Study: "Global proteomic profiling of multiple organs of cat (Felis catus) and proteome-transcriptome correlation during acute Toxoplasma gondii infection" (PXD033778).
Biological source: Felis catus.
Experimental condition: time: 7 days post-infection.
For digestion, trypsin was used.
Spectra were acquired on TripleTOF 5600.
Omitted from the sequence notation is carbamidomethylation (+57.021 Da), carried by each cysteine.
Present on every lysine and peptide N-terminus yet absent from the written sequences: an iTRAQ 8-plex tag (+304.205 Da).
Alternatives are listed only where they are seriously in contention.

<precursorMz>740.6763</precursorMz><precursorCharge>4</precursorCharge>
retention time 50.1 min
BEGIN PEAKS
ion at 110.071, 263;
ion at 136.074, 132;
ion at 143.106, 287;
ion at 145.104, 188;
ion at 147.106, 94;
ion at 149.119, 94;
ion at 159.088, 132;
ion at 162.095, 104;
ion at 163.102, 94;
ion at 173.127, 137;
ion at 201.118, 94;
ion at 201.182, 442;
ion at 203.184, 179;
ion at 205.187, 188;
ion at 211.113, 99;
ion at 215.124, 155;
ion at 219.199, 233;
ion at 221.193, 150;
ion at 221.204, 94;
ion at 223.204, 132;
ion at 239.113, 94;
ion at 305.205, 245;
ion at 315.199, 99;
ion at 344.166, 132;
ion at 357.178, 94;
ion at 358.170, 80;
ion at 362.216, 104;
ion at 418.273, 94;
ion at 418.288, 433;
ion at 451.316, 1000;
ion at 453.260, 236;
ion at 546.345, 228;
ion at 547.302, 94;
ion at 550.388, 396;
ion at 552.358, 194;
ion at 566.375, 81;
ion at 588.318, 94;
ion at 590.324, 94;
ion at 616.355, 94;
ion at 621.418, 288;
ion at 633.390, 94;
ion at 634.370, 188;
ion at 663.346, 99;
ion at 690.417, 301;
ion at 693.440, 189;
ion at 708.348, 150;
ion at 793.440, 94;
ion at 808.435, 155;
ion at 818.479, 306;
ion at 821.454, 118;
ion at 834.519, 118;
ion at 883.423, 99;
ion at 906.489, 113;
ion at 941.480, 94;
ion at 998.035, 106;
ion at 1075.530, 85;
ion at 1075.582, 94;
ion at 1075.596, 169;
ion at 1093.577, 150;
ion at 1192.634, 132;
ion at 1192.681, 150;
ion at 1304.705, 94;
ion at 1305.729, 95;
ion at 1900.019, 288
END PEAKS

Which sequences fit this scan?
IQSGQSSTVIENIHTIIAAAAVK
Estimated confidence: 99%
Runners-up: n/a

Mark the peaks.
451.316 is y1, 550.388 is y2, 818.479 is b5, 690.417 is b4, 621.418 is y3, 1900.019 is b15, 110.071 is H immonium, 546.345 is b2, 1093.577 is b8, 1192.634 is b9, 834.519 is y6, 998.035 is b16-H2O 2+, 1305.729 is b10, 357.178 is internal IEN, 616.355 is b3-NH3, 633.390 is b3, 1075.582 is b8-H2O

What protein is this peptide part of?
ubiquitinyl hydrolase 1 (USP24, A0ABI7ZRG4), residues 480 to 502.

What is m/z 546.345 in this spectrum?
The ion b2 gives the peak at m/z 546.345; it corresponds to the first 2 residues (IQ), charge 1+.